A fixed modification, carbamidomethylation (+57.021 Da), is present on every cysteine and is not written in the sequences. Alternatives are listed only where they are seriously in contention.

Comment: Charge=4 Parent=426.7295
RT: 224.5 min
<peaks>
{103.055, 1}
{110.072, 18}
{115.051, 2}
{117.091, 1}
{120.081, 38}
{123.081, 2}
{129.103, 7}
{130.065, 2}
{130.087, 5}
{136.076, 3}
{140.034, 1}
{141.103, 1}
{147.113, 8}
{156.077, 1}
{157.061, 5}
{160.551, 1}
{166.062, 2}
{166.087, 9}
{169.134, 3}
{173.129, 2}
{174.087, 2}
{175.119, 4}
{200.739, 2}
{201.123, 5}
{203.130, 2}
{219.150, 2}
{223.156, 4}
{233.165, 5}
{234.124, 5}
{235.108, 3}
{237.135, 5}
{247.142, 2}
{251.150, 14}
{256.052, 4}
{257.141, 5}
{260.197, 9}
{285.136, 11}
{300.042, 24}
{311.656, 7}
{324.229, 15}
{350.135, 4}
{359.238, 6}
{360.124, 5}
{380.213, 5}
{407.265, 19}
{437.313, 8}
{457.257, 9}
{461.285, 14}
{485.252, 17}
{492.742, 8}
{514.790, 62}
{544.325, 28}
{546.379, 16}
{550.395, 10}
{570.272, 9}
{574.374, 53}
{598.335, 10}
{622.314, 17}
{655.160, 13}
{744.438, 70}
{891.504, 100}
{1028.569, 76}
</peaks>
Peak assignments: 147.113 y1 +K, 260.197 y2 +L, 407.265 y3 +F, 544.325 y4 +H, 744.438 y6 +SL, 891.504 y7 +F, 1028.569 y8 +H, 514.790 y8++, 129.103 y1-H2O, 130.087 y1-NH3, 173.129 int(SL-CO), 201.123 int(SL), 223.156 int(LH-CO), 235.108 int(FS), 237.135 int(VH), 251.150 int(LH), 257.141 int(HF-CO), 285.136 int(HF), 350.135 int(SDF), 485.252 int(HFSL), 110.072 immonium H, 120.081 immonium F
What it could be:
1) INSDFVHFSLHFLK (confidence 98%)
Modified residues: none
Elemental formula: C82H118N20O20
Precursor mass error: +3.4 ppm
Bonds covered: 7 of 13
Species: Toxoplasma gondii
Observed mass: 1702.889 Da

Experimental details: Species listed for the study: Homo sapiens and Toxoplasma gondii RH. The sample: strain: RH AP2XII-1 mAID / AP2XI-2 mAID; material: infected human foreskin fibroblast cells; genotype: AP2XII-1 and AP2XI-2 conditional double knockdown (auxin-inducible degron); treatment: indole-3-acetic acid (AP2 depletion); time: 48 h; medium: DMEM with 10% fetal bovine serum. The proteins had been digested by trypsin. The mass spectrometer was Q Exactive HF.